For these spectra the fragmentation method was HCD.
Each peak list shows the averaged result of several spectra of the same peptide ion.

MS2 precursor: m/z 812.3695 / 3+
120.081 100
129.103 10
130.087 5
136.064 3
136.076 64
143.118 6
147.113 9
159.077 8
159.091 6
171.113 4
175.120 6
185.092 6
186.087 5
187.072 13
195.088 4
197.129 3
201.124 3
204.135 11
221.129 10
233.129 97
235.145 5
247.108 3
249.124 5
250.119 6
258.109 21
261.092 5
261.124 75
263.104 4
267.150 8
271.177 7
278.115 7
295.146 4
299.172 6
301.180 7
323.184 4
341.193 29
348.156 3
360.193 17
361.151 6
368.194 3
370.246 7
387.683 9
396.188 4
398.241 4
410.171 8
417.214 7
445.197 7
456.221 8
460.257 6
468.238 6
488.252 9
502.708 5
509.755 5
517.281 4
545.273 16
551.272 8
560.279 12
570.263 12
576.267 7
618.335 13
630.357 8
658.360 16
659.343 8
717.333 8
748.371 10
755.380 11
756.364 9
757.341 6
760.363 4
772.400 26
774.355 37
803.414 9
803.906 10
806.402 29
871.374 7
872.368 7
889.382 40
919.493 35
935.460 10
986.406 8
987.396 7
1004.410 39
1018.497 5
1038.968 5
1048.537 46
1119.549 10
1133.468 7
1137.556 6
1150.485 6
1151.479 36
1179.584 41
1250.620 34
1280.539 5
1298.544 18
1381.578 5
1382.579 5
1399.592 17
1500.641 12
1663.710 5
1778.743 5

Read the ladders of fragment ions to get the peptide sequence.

Taking the precursor at m/z 812.3695 with its charge of 3+, we get a neutral mass of 2434.087 Da.

y series read C-terminus first; origin at water plus a proton (19.018):
y1 147.113: +128.095 = K
y2 204.135: +57.022 = G
y3 341.193: +137.058 = H
y4 456.221: +115.028 = D
y5 570.263: +114.042 = N
y6 717.333: +147.070 = F
y7 774.355: +57.022 = G
y8 889.382: +115.027 = a mass that would fit D
y9 1004.410: +115.028 = D
y10 1151.479: +147.069 = F
y11 1298.544: +147.065 = F
y12 1399.592: +101.048 = T
y13 1500.641: +101.049 = T
y14 1663.710: +163.069 = Y
Going from the last y ion to the whole peptide (MH+): 771.38 = an unresolved gap

b ladder as read from the N-terminus, with a proton (1.007) as the base:
b2 261.124: +260.117 = possibly L/I + M(+15.99), or P + Y
b3 360.193: +99.069 = V
b4 417.214: +57.021 = G
b5 488.252: +71.038 = A
b6 545.273: +57.021 = G
b7 658.360: +113.087 = L/I
b8 772.400: +114.040 = N
b9 935.460: +163.060 = Y
b11 1137.556: +202.096 = possibly A + M, or C + V, or T + T

The steps fix [gap 260.117]VGAGLNYTTFFD[gap 115.027]GFNDHGK, where a mass stands for residues that they leave open. Leu and Ile weigh the same, so both are written L.

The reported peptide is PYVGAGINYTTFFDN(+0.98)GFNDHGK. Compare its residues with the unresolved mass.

PY accounts for the 260.117 gap (calc. 260.116).
N(+0.98) accounts for the 115.027 gap (calc. 115.027).
Peptide mass: 2434.087 Da (calculated).

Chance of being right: 99%
Fragment assignments: {"y1": 147.113, "y2": 204.135, "y3": 341.193, "y4": 456.221, "y5": 570.263, "y6": 717.333, "y7": 774.355, "y7^2+": 387.683, "y8": 889.382, "y8^2+": 445.197, "y9": 1004.410, "y9^2+": 502.708, "y10": 1151.479, "y11": 1298.544, "y12": 1399.592, "y13": 1500.641, "y14": 1663.710, "b2": 261.124, "b3": 360.193, "b4": 417.214, "b5": 488.252, "b6": 545.273, "b7": 658.360, "b8": 772.400, "b9": 935.460, "b11": 1137.556, "y1-H2O": 129.103, "y1-NH3": 130.087, "y3-H2O": 323.184, "y8-H2O": 871.374, "y9-H2O": 986.406, "y10-H2O": 1133.468, "y11-H2O": 1280.539, "y12-H2O": 1381.578, "y12-NH3": 1382.579, "b8-NH3": 755.380, "b10-H2O": 1018.497, "b11-H2O": 1119.549, "a2": 233.129, "a5": 460.257, "a6": 517.281, "a7": 630.357, "internal-GI-CO": 143.118, "internal-GI": 171.113, "internal-GAG": 186.087, "internal-HG": 195.088, "internal-TF-CO": 221.129, "internal-TF": 249.124, "internal-NY-CO": 250.119, "internal-FD": 263.104, "internal-FF-CO": 267.150, "internal-NY": 278.115, "internal-FF": 295.146, "internal-GAGI": 299.172, "internal-TFF": 396.188, "internal-FFD": 410.171, "imm(F)": 120.081, "imm(Y)": 136.076, "y8-H2O M+1": 872.368, "y9-H2O M+1": 987.396}